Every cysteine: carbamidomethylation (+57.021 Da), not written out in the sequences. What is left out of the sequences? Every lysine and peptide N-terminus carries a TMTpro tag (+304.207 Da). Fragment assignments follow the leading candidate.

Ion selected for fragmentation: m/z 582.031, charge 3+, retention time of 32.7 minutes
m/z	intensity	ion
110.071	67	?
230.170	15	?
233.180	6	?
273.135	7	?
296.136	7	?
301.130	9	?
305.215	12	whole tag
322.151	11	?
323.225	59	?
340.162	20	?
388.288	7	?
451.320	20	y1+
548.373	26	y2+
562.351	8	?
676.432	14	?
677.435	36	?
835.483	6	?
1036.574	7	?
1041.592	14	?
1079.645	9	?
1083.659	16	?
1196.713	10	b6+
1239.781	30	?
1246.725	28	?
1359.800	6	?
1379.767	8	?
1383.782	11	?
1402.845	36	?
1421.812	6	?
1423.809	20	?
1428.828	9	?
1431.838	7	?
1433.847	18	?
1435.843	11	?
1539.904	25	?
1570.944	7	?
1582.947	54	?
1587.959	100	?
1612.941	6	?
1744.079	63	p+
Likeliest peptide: AATESKPK
Chance of being right: 90%
Alternatives: -
Mods: only the fixed ones
Theoretical neutral mass: 1743.0712 Da
Explained intensity: 16%
Bond coverage: 2 of 7
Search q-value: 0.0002
Protein match: Microtubule-associated protein 1B (Map1b, P15205)
Taxon: Rattus norvegicus
Precursor neutral mass: 1743.071 Da

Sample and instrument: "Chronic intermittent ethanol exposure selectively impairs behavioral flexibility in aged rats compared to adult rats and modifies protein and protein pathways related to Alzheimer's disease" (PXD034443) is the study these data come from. Sample: Rattus norvegicus. The sample: material: hippocampus; time: young adult (8 weeks old at start); tmt mix: ethanol gavage and water gavage rats; fraction: 11. Cleavage enzyme: trypsin. Instrument for these spectra: Q Exactive HF.